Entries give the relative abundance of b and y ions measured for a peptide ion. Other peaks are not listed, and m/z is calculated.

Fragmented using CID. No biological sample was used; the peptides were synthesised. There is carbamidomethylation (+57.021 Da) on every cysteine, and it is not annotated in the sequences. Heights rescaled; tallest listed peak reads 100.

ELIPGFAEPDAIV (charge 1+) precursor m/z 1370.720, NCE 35
> 514.29 7 = y5
> 643.33 2 = y6
> 714.37 6 = y7
> 728.40 2 = b7
> 857.44 19 = b8
> 1015.51 100 = y10
> 1128.59 10 = y11
> 1140.56 14 = b11
> 1253.64 54 = b12

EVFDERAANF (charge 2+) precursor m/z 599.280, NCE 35
> 229.12 24 = b2
> 280.13 74 = y2
> 351.17 12 = y3
> 376.19 7 = b3
> 411.69 2 = y7 2+
> 422.20 29 = y4
> 459.72 2 = b8 2+
> 485.22 65 = y8 2+
> 491.21 10 = b4
> 516.74 65 = b9 2+
> 534.76 4 = y9 2+
> 578.30 43 = y5
> 620.26 6 = b5
> 707.35 35 = y6
> 776.36 18 = b6
> 822.37 56 = y7
> 847.39 17 = b7
> 918.43 78 = b8
> 969.44 100 = y8
> 1032.47 17 = b9

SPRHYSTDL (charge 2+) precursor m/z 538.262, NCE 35
> 247.13 4 = y2
> 341.19 2 = b3
> 348.18 2 = y3
> 364.68 4 = b6 2+
> 415.20 6 = b7 2+
> 435.21 2 = y4
> 472.71 100 = b8 2+
> 478.25 6 = b4
> 494.75 2 = y8 2+
> 598.27 2 = y5
> 641.32 12 = b5
> 728.35 7 = b6
> 735.33 3 = y6
> 829.40 3 = b7

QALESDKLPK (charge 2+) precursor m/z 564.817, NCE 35
> 244.17 75 = y2
> 357.25 25 = y3
> 485.34 100 = y4
> 500.79 25 = y9 2+
> 644.29 25 = b6
> 687.40 50 = y6
> 816.45 50 = y7
> 885.47 50 = b8
> 929.53 75 = y8

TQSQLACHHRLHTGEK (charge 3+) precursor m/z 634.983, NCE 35
> 230.11 8 = b2
> 489.27 3 = y8 2+
> 558.29 6 = b5
> 571.28 1 = y5
> 610.29 2 = b10 2+
> 629.33 11 = b6
> 673.33 13 = y11 2+
> 729.87 12 = y12 2+
> 735.36 1 = b12 2+
> 785.89 5 = b13 2+
> 793.90 13 = y13 2+
> 837.42 100 = y14 2+
> 840.47 1 = y7
> 878.92 8 = b15 2+